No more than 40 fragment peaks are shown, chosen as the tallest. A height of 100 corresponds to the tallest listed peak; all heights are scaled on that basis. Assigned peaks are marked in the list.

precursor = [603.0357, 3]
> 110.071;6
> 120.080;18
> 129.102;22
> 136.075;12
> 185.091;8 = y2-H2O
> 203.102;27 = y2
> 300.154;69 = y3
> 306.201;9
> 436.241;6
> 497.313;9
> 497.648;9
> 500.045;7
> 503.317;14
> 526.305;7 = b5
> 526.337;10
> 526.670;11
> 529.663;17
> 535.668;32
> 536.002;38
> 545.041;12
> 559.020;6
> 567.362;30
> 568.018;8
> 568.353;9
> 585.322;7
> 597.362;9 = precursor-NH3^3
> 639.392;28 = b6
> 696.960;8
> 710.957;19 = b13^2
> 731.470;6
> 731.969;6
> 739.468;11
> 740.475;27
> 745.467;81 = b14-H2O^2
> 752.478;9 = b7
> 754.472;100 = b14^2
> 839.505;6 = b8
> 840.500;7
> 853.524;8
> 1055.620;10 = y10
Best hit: AIRGQILSKLRLASPPS (confidence 0.99)
Calculated mass: 1806.0840 Da
Mass error: +0.7 ppm
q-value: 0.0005
Protein: Transforming growth factor beta-1 proprotein (TGFB1, P01137)
Residues: 48-64
Residues the ladder does not order: A1-Q5, K9-A13, P16-S17

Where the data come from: Species of origin: Homo sapiens. A protease was not used on the sample before the peptides were measured. MS/MS on LTQ Orbitrap, fragmentation by HCD.